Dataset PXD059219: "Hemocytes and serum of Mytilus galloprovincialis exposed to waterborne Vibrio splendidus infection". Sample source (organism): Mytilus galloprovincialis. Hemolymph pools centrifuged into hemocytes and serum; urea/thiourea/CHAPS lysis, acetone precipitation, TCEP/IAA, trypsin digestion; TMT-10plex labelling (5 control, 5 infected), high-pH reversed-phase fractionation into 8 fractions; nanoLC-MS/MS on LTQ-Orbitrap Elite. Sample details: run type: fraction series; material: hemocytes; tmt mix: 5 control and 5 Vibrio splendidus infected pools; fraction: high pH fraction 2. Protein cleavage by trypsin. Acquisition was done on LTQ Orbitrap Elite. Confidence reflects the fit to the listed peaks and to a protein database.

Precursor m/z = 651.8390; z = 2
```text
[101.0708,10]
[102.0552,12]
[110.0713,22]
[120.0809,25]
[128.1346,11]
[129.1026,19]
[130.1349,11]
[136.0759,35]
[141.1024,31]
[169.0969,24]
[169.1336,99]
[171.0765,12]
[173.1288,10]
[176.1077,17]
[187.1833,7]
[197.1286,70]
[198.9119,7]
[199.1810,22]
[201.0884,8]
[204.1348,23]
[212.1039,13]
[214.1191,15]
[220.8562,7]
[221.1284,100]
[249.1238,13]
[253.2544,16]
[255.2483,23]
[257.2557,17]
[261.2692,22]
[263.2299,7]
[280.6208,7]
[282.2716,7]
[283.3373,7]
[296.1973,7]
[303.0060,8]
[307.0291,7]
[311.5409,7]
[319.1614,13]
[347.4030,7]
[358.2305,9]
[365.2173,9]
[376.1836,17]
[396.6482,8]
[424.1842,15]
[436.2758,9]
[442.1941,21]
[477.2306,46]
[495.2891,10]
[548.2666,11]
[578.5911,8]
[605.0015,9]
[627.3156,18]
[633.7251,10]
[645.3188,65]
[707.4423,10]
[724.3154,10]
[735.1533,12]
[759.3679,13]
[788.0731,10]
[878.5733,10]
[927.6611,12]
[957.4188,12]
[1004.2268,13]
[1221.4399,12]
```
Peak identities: y2 319.1614; y3 376.1836; y4 477.2306; y5 548.2666; y6 645.3188; y7 759.3679; b2 249.1238; y1-H2O 129.1026; y6-H2O 627.3156; a2 221.1284; internal PVV 296.1973; F immonium 120.0809
Sequence: TFPVVNPATGD[+57.0215]K 45%; TFPVVNPATGDK[+57.0215] 25%
These differ only in where the modification sits.
Observed mass: 1301.663 Da